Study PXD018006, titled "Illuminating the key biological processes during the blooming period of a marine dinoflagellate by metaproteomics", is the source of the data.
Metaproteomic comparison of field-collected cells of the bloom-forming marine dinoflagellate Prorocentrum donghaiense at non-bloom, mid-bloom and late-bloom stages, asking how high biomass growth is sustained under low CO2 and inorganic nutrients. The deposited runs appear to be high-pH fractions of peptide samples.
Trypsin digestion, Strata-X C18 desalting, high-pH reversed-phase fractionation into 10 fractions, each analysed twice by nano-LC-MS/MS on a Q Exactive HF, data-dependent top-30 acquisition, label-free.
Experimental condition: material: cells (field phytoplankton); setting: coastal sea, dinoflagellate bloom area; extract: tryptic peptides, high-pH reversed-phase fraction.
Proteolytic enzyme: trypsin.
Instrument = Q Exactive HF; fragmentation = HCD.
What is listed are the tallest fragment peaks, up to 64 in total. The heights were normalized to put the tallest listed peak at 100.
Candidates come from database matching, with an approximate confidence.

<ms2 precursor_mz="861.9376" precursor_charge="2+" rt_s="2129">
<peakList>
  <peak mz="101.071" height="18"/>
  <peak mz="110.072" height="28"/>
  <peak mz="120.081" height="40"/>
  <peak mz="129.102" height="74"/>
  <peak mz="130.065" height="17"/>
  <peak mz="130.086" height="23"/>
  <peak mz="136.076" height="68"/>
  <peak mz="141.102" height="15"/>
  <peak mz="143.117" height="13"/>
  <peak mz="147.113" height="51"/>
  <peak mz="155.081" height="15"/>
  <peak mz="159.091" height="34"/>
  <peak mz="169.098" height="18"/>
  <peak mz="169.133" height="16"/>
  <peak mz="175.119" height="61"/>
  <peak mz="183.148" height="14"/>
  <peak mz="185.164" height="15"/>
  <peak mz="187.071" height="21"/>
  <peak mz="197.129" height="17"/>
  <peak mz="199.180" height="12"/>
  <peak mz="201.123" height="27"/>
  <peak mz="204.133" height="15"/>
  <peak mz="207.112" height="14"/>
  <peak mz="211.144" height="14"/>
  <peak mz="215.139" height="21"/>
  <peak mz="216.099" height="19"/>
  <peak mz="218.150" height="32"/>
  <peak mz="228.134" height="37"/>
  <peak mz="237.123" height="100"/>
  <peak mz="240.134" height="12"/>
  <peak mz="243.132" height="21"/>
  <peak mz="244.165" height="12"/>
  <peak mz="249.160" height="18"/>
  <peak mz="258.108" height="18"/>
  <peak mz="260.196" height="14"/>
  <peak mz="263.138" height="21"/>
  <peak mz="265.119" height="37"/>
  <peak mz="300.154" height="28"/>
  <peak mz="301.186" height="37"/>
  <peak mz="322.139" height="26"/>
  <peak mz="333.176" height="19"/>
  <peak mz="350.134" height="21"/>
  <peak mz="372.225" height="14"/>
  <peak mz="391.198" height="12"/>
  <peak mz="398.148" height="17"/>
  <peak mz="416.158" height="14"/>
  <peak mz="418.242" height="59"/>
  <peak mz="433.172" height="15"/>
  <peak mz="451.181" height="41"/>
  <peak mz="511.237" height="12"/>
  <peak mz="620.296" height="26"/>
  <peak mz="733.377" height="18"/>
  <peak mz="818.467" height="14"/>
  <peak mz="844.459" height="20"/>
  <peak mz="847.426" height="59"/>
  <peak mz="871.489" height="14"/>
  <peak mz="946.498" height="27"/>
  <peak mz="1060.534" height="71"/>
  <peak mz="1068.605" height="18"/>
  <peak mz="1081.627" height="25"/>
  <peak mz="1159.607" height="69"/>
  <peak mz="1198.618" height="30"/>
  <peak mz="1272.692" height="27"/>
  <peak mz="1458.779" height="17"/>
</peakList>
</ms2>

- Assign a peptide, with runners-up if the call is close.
  TYGEIVNVNLSDGSVR
Reliability: confident, 99%

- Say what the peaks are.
  imm(Y) at 136.076; y1 at 175.119; int(GE) at 187.071; int(LS) at 201.123; int(EI-CO) at 215.139; int(NL) at 228.134; a2 at 237.123; int(EI) at 243.132; b2 at 265.119; int(GEI) at 300.154; b3 at 322.139; int(YGE) at 350.134; y4 at 418.242; b4-H2O at 433.172; b4 at 451.181; y6 at 620.296; y7 at 733.377; y8 at 847.426; y9 at 946.498; y10 at 1060.534; y11 at 1159.607; y12 at 1272.692